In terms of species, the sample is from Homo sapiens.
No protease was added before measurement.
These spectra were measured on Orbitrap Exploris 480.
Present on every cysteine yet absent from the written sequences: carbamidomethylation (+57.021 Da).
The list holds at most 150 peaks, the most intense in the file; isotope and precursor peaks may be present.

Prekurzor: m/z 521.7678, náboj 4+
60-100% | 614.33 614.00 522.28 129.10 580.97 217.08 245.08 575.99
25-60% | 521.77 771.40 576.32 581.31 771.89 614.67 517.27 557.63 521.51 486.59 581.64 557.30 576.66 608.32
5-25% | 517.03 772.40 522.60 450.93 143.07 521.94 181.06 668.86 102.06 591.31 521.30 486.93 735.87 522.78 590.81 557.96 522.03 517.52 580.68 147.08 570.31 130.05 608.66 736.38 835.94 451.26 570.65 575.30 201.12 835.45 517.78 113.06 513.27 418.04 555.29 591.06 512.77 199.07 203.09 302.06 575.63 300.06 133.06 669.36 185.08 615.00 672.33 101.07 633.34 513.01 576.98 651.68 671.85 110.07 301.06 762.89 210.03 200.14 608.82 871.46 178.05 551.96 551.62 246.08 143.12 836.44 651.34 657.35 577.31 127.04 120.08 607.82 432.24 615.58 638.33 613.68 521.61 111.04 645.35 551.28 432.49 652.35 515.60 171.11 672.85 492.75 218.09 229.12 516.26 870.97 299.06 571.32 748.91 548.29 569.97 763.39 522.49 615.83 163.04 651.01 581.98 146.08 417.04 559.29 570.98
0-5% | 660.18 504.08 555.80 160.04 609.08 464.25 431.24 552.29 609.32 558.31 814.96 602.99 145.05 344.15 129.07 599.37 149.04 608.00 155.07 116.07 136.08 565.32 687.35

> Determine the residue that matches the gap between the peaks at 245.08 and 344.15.
Gap of 99.07 observed, consistent with residue mass 99.07 for valine (V).

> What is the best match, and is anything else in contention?
DEVAKAQQLREEQQRQQ (confidence 0.99)

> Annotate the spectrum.
- y15^3+i, 614.33
- y15^3, 614.00
- y14^3, 580.97
- a2, 217.08
- b2, 245.08
- precursor^4, 521.77
- y12^2, 771.40
- y14^3+i, 581.31
- y12^2+i, 771.89
- y15^3+2i, 614.67
- precursor-18^4, 517.27
- y13^3+i, 557.63
- y14^3+2i, 581.64
- y13^3, 557.30
- y12^2+2i, 772.40
- E immonium, 102.06
- y11^2, 735.87
- y13^3+2i, 557.96
- precursor-17^4, 517.52
- y1, 147.08
- b10^2, 570.31
- y1-17, 130.05
- y11^2+i, 736.38
- y13^2, 835.45
- y15^3+3i, 615.00
- Q immonium, 101.07
- y10^2, 671.85
- y14^2+i, 871.46
- b2+i, 246.08
- y9^2, 607.82
- y8^2, 551.28
- a2+i, 218.09
- y14^2, 870.97
- y14^3+3i, 581.98
- y4, 559.29
- y3, 431.24
- b3, 344.15
- y1-18, 129.07
- y5, 687.35

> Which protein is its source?
Plectin (PLEC, Q15149), residues 2659 to 2675.

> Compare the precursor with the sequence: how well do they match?
The calculated value is m/z 521.7674, and the resulting error is +0.7 ppm.